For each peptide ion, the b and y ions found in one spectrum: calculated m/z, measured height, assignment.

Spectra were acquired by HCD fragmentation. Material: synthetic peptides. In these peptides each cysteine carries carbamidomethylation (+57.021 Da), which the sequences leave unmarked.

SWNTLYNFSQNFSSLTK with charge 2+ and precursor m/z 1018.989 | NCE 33
274.119[1000] <b2>
1435.685[736] <y12>
1011.511[683] <y9>
1272.622[659] <y11>
1158.579[427] <y10>
535.309[385] <y5>
489.209[368] <b4>
796.420[356] <y7>
448.277[275] <y4>
682.377[240] <y6>
248.160[231] <y2>
388.162[218] <b3>
924.479[145] <y8>
1548.769[142] <y13>
361.245[136] <y3>
147.113[131] <y1>
602.293[112] <b5>

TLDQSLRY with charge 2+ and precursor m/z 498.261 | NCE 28
781.384[1000] <y6>
215.139[221] <b2>
666.357[214] <y5>
538.298[150] <y4>
330.166[60] <b3>
894.468[42] <y7>
451.266[39] <y3>
338.182[35] <y2>
447.738[27] <y7++>
182.081[20] <y1>
814.442[14] <b7>
391.196[11] <y6++>
407.725[10] <b7++>
458.225[8] <b4>
333.682[7] <y5++>
545.257[6] <b5>

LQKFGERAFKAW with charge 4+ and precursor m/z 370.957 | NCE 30
556.288[1000] <y9++>
205.097[802] <y1>
482.754[720] <y8++>
454.243[395] <y7++>
276.134[362] <y2>
907.478[116] <y7>
964.500[110] <y8>
389.722[96] <y6++>
620.335[89] <y10++>
778.436[82] <y6>
242.150[79] <b2>
413.893[78] <y10+++>
404.229[77] <y3>
551.298[38] <y4>
539.296[35] <b9++>
430.243[27] <b7++>
622.335[21] <y5>
371.194[20] <y9+++>
456.579[12] <y11+++>
1111.568[11] <y9>

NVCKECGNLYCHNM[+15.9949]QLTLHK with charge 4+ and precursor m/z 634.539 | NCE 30
774.680[1000] <y18+++>
730.842[388] <y11++>
649.311[239] <y10++>
214.119[191] <b2>
569.295[170] <y9++>
284.172[144] <y2>
787.384[137] <y12++>
147.113[133] <y1>
807.703[124] <y19+++>
1017.453[110] <y16++>
872.917[109] <y14++>
498.303[103] <y4>
952.932[91] <y15++>
844.406[82] <y13++>
721.336[75] <y17+++>
397.256[63] <y3>
962.382[57] <b8>
1000.524[52] <y8>
611.388[47] <y5>

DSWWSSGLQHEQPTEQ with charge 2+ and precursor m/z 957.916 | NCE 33
474.219[1000] <y4>
147.076[464] <y1>
389.146[331] <b3>
1441.613[316] <b12>
1340.608[298] <y12>
377.167[295] <y3>
1313.555[249] <b11>
868.380[245] <y7>
1253.576[200] <y11>
276.119[181] <y2>
1166.544[151] <y10>
1184.512[131] <b10>
575.225[95] <b4>
1526.687[94] <y13>
1047.453[89] <b9>
919.394[73] <b8>
602.278[63] <y5>
662.257[35] <b5>
1109.522[32] <y9>
203.066[31] <b2>
806.310[31] <b7>
996.438[29] <y8>

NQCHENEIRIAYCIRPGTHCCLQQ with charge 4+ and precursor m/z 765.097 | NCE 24
765.342[1000] <y12++>
759.035[48] <y18+++>
928.418[40] <b22+++>
971.104[33] <b23+++>
147.076[28] <y1>
243.109[18] <b2>
890.723[16] <b21+++>
939.093[15] <y22+++>
784.036[14] <b19+++>
275.135[12] <y2>
708.280[8] <y5>
885.749[7] <y21+++>
716.020[7] <y17+++>
653.309[7] <b15+++>
837.379[7] <b20+++>
403.139[5] <b3>

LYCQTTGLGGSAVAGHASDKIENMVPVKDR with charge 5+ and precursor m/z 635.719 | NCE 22
746.715[1000] <y22+++>
727.708[326] <y21+++>
824.361[265] <b7>
803.417[229] <y24+++>
656.011[202] <y18+++>
679.690[140] <y19+++>
622.988[137] <y17+++>
614.362[125] <y5>
708.700[122] <y20+++>
277.155[76] <b2>
599.309[72] <y16+++>
784.409[69] <y23+++>
666.292[41] <b5>
307.685[35] <y5++>
937.445[34] <b8>
565.244[30] <b4>
767.339[27] <b6>
837.099[26] <y25+++>
854.409[16] <b25+++>
722.385[15] <y12++>
898.460[14] <y16++>
821.386[13] <b24+++>
870.782[13] <y26+++>
933.978[13] <y17++>
664.871[12] <y11++>
544.282[11] <y9++>
175.119[10] <y1>
822.894[10] <b17++>

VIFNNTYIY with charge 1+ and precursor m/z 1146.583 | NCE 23
965.509[1000] <b8>
852.425[954] <b7>
689.362[450] <b6>
588.314[219] <b5>
934.430[187] <y7>
787.362[80] <y6>
474.271[63] <b4>
673.319[47] <y5>
360.228[21] <b3>
458.229[16] <y3>
295.165[9] <y2>

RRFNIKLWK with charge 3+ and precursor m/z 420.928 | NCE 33
408.254[1000] <b6++>
147.113[281] <y1>
464.796[278] <b7++>
557.835[230] <b8++>
333.192[84] <y2>
687.405[84] <b5>
287.664[71] <b4++>
815.500[69] <b6>
928.584[38] <b7>
344.206[31] <b5++>
446.276[29] <y3>
157.108[29] <b2++>
401.253[18] <y6++>
230.643[12] <b3++>
460.278[10] <b3>
313.210[7] <b2>

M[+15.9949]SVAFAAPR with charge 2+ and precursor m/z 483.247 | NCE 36
632.352[1000] <y6>
561.314[563] <y5>
414.246[404] <y4>
235.075[324] <b2>
334.143[300] <b3>
731.420[281] <y7>
818.452[158] <y8>
343.209[154] <y3>
272.172[146] <y2>
175.119[77] <y1>
405.180[23] <b4>
281.161[21] <y5++>
316.679[3] <y6++>

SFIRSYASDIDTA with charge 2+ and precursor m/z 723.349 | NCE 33
1027.484[1000] <b9>
1255.595[329] <b11>
191.103[275] <y2>
825.425[168] <b7>
1140.568[132] <b10>
912.457[92] <b8>
754.388[85] <b6>
235.108[77] <b2>
514.246[57] <b9++>
504.293[55] <b4>
591.325[38] <b5>
306.130[31] <y3>
413.216[30] <b7++>
1211.590[14] <y11>
678.825[11] <b12++>
348.192[9] <b3>
1098.506[7] <y10>
377.698[7] <b6++>
456.732[5] <b8++>

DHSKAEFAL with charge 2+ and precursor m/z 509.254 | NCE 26
443.706[1000] <b8++>
253.093[632] <b2>
765.414[559] <y7>
886.405[358] <b8>
815.368[320] <b7>
203.139[312] <y2>
132.102[306] <y1>
408.188[287] <b7++>
451.740[247] <y8++>
668.300[245] <b6>
340.125[76] <b3>
678.382[66] <y6>
539.257[65] <b5>
350.207[58] <y3>
468.220[51] <b4>
334.654[45] <b6++>
479.250[11] <y4>

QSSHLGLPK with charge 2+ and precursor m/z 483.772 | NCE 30
244.166[1000] <y2>
147.113[210] <y1>
414.271[198] <y4>
527.355[137] <y5>
751.446[129] <y7>
332.711[111] <y6++>
723.378[102] <b7>
216.098[77] <b2>
838.478[77] <y8>
419.743[58] <y8++>
664.414[54] <y6>
376.227[47] <y7++>
357.250[44] <y3>
610.294[40] <b6>
553.273[33] <b5>